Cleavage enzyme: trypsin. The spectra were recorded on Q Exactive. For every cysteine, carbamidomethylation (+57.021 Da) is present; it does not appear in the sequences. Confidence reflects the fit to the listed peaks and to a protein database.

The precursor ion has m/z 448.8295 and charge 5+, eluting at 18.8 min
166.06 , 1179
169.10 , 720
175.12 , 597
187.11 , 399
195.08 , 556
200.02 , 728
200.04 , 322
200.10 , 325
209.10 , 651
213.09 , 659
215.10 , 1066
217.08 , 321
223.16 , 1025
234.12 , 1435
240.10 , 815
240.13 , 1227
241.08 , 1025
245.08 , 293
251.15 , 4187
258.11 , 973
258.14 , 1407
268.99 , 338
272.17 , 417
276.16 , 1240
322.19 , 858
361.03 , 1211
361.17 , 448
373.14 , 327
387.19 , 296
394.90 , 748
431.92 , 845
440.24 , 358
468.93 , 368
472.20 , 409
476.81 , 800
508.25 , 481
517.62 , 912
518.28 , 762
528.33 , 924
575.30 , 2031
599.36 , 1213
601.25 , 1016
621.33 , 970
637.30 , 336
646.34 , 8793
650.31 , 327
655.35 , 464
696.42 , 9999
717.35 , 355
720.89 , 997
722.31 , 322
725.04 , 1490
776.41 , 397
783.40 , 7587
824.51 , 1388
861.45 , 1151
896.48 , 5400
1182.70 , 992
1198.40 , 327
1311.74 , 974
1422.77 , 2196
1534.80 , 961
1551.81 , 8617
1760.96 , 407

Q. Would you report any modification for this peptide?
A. No modification to report.

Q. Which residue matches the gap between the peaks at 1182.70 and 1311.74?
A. A difference of 129.04 is observed; it matches glutamate (E), residue mass 129.04.

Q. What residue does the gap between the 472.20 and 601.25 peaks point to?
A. Observed 129.05, residue mass 129.04, matched to glutamate (E).

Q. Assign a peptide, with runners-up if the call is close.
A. VDEQEAQEETEKKPAQKPR
Conf.: 0.99

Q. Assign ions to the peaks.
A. 175.12 (y1) | 272.17 (y2) | 528.33 (y4) | 599.36 (y5) | 696.42 (y6) | 824.51 (y7) | 476.81 (y8++) | 1182.70 (y10) | 394.90 (y10+++) | 1311.74 (y11) | 720.89 (y12++) | 215.10 (b2) | 472.20 (b4) | 601.25 (b5) | 1422.77 (y12-H2O) | 1551.81 (y13-NH3) | 776.41 (y13-NH3++) | 187.11 (a2) | 373.14 (int. DEQ)
Likely interfering peptide: LHAGIEEK, 2+, precursor 448.75. Ions: 251.15 (b2) | 276.16 (y2) | 322.19 (b3) | 575.30 (y5) | 621.33 (b6) | 646.34 (y6) | 783.40 (y7)